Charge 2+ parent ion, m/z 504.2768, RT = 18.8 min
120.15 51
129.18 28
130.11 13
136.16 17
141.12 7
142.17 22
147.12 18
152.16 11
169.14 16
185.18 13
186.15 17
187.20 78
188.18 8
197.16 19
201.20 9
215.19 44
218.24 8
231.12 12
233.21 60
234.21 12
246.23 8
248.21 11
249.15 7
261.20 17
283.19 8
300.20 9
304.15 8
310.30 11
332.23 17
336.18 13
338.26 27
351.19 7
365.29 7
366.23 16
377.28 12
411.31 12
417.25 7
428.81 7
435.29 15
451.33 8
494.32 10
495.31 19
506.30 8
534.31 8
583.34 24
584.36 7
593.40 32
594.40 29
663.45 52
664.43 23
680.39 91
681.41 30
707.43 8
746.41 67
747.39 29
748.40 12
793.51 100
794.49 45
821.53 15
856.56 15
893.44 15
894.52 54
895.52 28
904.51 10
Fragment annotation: 129.18 = y1-H2O; 147.12 = y1; 187.20 = a2; 197.16 = b2-H2O; 215.19 = b2; 246.23 = y2; 300.20 = a3; 310.30 = b3-H2O; 377.28 = y3; 495.31 = precursor-H2O++; 506.30 = y4; 593.40 = y5; 680.39 = y6; 681.41 = y6 M+1; 793.51 = y7; 794.49 = y7 M+1; 894.52 = y8; 895.52 = y8 M+1
Peptide call: LTISSEMVK (99%)
Calculated mass: 1006.5369 Da; Error: +2.1 ppm; Explained intensity: 45%; Cleavages seen: 8 of 8; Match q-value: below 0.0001; Observed mass: 1006.539 Da

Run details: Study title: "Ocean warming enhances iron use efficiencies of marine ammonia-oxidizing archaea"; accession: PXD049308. This sample is of Nitrosopumilus maritimus SCM1 origin. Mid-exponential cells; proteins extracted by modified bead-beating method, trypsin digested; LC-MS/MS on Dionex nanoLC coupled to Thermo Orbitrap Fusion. Conditions of this sample: strain: SCM1; material: whole cells; medium: trace metal clean medium with 1 mM ammonia. The protease used was trypsin. Measurements were performed with Orbitrap Fusion as the instrument. Fragment m/z values are accurate only to about 0.5.